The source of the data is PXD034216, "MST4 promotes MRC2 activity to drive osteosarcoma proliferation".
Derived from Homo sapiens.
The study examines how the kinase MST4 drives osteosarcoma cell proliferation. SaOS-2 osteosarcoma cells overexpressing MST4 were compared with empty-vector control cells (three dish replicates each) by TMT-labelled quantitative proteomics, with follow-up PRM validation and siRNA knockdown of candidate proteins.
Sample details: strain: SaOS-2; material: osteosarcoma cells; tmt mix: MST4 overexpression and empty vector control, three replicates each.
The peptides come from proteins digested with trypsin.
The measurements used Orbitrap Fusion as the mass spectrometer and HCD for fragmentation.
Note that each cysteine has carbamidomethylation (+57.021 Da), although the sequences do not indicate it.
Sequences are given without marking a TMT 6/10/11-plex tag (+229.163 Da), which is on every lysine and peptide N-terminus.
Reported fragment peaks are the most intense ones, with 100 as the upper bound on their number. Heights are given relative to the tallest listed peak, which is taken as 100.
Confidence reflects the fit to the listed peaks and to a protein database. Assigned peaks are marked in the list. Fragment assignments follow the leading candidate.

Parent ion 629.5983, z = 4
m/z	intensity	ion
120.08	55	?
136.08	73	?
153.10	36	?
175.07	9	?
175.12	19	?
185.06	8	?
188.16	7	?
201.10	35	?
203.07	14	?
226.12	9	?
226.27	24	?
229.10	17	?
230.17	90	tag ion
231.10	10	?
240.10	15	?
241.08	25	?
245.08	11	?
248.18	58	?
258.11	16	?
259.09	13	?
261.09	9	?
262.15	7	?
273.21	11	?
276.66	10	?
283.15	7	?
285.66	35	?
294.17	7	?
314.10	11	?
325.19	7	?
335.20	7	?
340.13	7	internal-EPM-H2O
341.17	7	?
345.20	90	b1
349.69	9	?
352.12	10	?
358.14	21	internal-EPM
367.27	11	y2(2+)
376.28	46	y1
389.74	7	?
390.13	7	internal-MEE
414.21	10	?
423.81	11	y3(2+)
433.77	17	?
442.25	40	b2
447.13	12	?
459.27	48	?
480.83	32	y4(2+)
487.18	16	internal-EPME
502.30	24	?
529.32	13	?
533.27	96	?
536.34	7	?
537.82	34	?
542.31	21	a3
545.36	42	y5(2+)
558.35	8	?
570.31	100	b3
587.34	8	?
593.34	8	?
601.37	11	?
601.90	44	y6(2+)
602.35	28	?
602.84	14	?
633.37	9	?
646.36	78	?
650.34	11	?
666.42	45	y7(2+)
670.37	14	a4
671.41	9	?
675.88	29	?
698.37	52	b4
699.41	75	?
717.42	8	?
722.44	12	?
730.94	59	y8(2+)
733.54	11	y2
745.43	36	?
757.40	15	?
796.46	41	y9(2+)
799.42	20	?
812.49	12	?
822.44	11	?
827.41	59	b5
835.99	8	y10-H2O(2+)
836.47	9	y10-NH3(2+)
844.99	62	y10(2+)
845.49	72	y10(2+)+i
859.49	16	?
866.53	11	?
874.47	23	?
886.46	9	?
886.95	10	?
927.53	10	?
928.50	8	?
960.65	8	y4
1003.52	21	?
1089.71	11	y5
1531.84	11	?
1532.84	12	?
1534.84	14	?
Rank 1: DPQQEPMEEIENLKK
Est. probability: 99%
Formula: C101[13C]12H186N23[15N]3O35S; Calculated monoisotopic mass: 2514.3608 Da; Bonds covered: 14 of 14; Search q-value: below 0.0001; Protein: Pericentriolar material 1 protein (PCM1, Q15154); Residues: 264-278; Taxon: Homo sapiens; Precursor neutral mass: 2514.364 Da; Residues whose order the peaks leave open: none